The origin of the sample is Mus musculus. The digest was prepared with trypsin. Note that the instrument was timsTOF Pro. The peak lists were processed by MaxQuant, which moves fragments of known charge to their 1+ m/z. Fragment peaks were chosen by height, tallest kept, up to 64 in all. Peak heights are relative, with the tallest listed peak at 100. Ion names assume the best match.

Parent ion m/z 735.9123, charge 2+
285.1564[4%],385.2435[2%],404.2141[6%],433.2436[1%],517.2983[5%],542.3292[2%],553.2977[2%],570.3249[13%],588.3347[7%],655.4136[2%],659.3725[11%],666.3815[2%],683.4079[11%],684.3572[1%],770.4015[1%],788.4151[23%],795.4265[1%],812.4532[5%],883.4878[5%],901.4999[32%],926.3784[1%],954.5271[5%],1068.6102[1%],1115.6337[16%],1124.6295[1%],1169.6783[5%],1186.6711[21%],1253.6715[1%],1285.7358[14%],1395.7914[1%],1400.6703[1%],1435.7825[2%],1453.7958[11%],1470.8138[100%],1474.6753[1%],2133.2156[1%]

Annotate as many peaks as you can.
y4 404.2141
y5 +L 517.2983
y6 +A 588.3347
y7 +A 659.3725
y8 +E 788.4151
y9 +L 901.4999
y10 +K[hydroxyisobutyryl] 1115.6337
y11 +A 1186.6711
y12 +V 1285.7358
b3 +GQV 285.1564
b5 +AK[hydroxyisobutyryl] 570.3249
b6 +L 683.4079
b7 +E 812.4532
b8 +A 883.4878
b9 +A 954.5271
b11 +LG 1124.6295
b12 +E 1253.6715
y8-H2O 770.4015
y13-H2O 1395.7914
b5-NH3 553.2977
b6-NH3 666.3815
b7-NH3 795.4265
b8-H2O++ 433.2436
a5 542.3292
a6 655.4136
precursor 1470.8138
internal VAK[hydroxyisobutyryl] 385.2435

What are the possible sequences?
#1 GQVAK[hydroxyisobutyryl]LEAALGEAK - fairly high, 90%